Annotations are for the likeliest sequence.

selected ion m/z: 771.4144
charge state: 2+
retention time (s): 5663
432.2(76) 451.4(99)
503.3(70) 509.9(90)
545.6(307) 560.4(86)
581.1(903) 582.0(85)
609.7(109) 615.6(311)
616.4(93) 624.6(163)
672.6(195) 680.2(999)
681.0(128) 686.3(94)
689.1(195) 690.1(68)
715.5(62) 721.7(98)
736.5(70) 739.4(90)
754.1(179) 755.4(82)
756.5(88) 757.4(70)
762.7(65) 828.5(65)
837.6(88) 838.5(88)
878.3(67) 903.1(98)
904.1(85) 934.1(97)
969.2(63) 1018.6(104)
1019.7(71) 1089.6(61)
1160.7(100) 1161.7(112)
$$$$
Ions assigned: 503.3: b2 +(+304.21)-VV, 1018.6: b7, 1089.6: b8 +A, 1160.7: b9 +A, 1019.7: b7 iso1
Peptide: (+304.21)-VVIGMDVAASEF (good)
Modified residues: a TMTpro tag on the N-terminus
Monoisotopic mass: 1540.8132 Da
Explained intensity: 7%
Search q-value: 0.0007
Neutral mass: 1540.814 Da

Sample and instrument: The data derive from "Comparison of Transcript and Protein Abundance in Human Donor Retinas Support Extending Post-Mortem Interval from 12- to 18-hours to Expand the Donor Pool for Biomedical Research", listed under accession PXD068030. The sample is from Homo sapiens. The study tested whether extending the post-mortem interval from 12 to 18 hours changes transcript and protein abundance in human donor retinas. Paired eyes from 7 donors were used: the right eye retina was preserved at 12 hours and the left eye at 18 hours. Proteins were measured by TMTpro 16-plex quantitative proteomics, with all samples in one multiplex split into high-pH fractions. Recorded for this sample: material: retina (macular punch inferior to fovea); mixed in multiplex: post-mortem interval 12 h and 18 h, 7 donors; fraction: high pH fraction 23% acetonitrile. Cleavage enzyme: trypsin. The mass spectrometer used was Orbitrap Eclipse, with CID as the fragmentation method. The fragment scans are low resolution (about ±0.5 m/z).